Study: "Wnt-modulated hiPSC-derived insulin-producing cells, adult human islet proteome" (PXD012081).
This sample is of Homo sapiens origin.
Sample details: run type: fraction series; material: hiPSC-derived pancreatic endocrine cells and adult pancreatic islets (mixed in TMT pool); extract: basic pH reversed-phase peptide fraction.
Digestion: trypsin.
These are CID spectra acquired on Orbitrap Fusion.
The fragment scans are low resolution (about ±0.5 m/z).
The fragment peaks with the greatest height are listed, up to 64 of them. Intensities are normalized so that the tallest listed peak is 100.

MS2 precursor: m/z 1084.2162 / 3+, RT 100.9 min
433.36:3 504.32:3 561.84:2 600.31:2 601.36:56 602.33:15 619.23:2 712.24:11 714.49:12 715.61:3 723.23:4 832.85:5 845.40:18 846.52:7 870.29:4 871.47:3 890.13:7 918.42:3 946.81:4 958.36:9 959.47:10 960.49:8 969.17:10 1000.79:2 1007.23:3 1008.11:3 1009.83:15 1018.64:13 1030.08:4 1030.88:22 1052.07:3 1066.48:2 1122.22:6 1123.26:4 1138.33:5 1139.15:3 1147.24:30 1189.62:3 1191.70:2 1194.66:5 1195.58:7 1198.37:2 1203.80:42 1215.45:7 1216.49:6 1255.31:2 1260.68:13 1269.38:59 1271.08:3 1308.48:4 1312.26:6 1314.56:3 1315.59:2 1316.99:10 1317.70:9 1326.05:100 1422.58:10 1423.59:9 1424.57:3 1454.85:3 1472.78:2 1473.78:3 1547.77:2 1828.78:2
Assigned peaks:
y2 433.36
y4 601.36
y5 714.49
y6 845.40
y7 958.36
y9 1215.45
y10 1314.56
y12 1472.78
y16 1828.78
b6 723.23
b7 870.29
b9 2+ 561.84
b12 1422.58
b12 2+ 712.24
b15 2+ 832.85
b16 2+ 890.13
b17 2+ 918.42
b18 2+ 969.17
b19 2+ 1018.64
b21 2+ 1147.24
b22 2+ 1203.80
b23 2+ 1269.38
b24 2+ 1326.05
y27-H2O 2+ 1473.78
b22-H2O 2+ 1194.66
b19-NH3 2+ or b19-H2O 2+ 1009.83
b24-NH3 2+ or b24-H2O 2+ 1316.99
y4 isotope 602.33
y5 isotope 715.61
y6 isotope 846.52
y9 isotope 1216.49
y10 isotope 1315.59
b12 isotope 1423.59
Candidate: (+229.16)-GGPPGQFHDNAN(+0.98)GGQNGTVQEIMIPAGK(+229.16), 60%; (+229.16)-GGPPGQFHDN(+0.98)ANGGQNGTVQEIMIPAGK(+229.16), 20%; something else, 20%
Measured neutral mass: 3249.627 Da